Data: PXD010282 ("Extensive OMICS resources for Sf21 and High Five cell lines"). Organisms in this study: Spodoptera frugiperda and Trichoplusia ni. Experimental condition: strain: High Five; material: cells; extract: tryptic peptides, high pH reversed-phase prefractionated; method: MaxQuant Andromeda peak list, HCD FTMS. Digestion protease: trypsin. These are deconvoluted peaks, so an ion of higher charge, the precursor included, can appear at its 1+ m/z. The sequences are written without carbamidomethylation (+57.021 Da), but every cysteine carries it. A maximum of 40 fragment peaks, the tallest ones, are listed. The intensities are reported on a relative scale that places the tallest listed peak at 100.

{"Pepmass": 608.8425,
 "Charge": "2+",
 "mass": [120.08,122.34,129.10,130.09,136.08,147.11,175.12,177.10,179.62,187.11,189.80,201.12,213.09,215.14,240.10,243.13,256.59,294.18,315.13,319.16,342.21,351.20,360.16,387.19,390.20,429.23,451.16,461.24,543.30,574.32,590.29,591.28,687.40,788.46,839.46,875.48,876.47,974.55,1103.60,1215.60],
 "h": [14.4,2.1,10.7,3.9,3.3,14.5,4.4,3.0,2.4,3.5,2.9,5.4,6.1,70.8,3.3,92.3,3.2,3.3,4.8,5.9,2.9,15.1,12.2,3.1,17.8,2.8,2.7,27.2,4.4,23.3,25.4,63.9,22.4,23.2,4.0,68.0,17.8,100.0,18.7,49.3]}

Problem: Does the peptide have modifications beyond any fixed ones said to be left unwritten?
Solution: No modifications to list.

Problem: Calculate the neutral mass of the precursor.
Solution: With 1.00728 as the proton mass, (m/z − 1.00728) × 2 = 1215.670 Da.

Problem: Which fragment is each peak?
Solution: 147.11 (y1 +K), 319.16 (y3 +GD), 390.20 (y4 +A), 461.24 (y5 +A), 574.32 (y6 +L), 687.40 (y7 +L), 788.46 (y8 +T), 875.48 (y9 +S), 974.55 (y10 +V), 1103.60 (y11 +E), 243.13 (b2 +LE), 342.21 (b3 +V), 129.10 (y1-H2O), 130.09 (y1-NH3), 543.30 (y11-H2O++), 215.14 (a2), 187.11 (int. VS), 315.13 (int. AAGD)

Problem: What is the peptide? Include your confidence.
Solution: LEVSTLLAAGDK
Est. probability: 99%

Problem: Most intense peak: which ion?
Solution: m/z: 974.55 | Ion: y10 | Description: the last 10 residues (VSTLLAAGDK), charge 1+

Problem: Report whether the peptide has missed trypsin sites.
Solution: Missed sites: 0.

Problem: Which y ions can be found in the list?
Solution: y1, y3, y4, y5, y6, y7, y8, y9, y10 and y11.

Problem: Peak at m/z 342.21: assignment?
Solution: The peak at m/z 342.21 is the ion b3, which here means the first 3 residues (LEV), charge 1+.